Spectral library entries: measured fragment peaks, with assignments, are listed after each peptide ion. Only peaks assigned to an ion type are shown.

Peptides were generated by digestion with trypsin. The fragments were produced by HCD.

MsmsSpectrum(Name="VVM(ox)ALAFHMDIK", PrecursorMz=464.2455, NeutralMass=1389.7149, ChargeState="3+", mz=np.array([110.070, 120.080, 129.101, 130.086, 147.112, 171.148, 199.142, 260.196, 384.132, 506.264, 523.269, 564.795, 596.796, 643.330, 790.384, 861.424, 974.508, 1045.557]), intensity=np.array([94, 169, 265, 143, 387, 999, 277, 761, 207, 145, 162, 116, 176, 264, 300, 498, 253, 177]), ion=["imm H", "imm F", "y1-H2O", "y1-NH3", "y1", "a2", "b2", "y2", "internal HMD", "y4", "y9++", "y10-CH4SO++", "y10++", "y5", "y6", "y7", "y8", "y9"])
Conf.: 0.99

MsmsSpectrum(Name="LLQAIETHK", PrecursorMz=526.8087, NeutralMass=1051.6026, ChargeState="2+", mz=np.array([84.081, 86.096, 101.070, 110.071, 129.102, 147.112, 199.180, 200.102, 227.175, 355.235, 385.218, 404.718, 405.213, 514.260, 627.346, 698.383, 809.419, 826.433]), intensity=np.array([243, 803, 179, 250, 666, 260, 999, 117, 323, 147, 159, 379, 503, 226, 235, 813, 433, 590]), ion=["imm K-NH3", "imm L/I", "imm Q", "imm H", "y1-H2O", "y1", "a2", "internal QA", "b2", "b3", "y3", "y7-H2O++", "y7-NH3++", "y4", "y5", "y6", "y7-NH3", "y7"])
Conf.: 0.99

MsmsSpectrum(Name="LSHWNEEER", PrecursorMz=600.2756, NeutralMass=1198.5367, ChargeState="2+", mz=np.array([86.096, 110.071, 175.118, 225.098, 304.161, 320.171, 338.179, 500.217, 543.731, 591.268, 591.757, 676.287, 862.367]), intensity=np.array([88, 162, 180, 96, 199, 169, 326, 930, 228, 193, 120, 361, 999]), ion=["imm L/I", "imm H", "y1", "internal SH", "y2", "b3-H2O", "b3", "y7++", "y8++", "prec-H2O++", "prec-NH3++", "y5", "y6"])
Conf.: 0.99